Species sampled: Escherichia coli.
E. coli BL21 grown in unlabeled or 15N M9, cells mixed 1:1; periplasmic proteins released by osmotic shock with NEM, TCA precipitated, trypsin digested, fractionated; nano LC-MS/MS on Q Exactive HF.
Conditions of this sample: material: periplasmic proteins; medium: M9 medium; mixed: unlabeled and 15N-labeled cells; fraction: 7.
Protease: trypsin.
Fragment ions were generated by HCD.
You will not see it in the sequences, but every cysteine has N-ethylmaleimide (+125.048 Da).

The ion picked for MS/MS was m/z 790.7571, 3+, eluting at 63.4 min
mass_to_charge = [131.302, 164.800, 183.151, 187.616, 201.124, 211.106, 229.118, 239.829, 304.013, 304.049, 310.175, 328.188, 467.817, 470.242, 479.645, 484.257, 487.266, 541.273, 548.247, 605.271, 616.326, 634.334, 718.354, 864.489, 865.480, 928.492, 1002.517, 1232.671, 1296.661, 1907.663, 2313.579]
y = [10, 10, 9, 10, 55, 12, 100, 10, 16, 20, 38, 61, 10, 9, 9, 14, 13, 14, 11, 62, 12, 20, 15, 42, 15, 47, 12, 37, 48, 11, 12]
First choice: EVVLPFNKFPGVDPLLGPEM[+15.9949]R (prob. 0.90)
Mods: oxidation on M20
Theoretical neutral mass: 2369.2453 Da
Explained intensity: 70%
Backbone bonds with an ion: 7 of 20
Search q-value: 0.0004
Organism: Escherichia coli
Observed mass: 2369.249 Da
Residues the ladder does not order: E1-V2, L4-F9, P10-D13, P14-L15, P18-R21
Assigned peaks: b2+ (229.118); y5+ (605.271); b3+ (328.188); a2+ (201.124); y12+ (1296.661); y8+ (928.492); y8-CH4SO+ (864.489); b3-H2O+ (310.175); internal-PFNKF (634.334); y6+ (718.354); y5-CH4SO+ (541.273); internal-PFNK (487.266); b2-H2O+ (211.106); y4+ (548.247)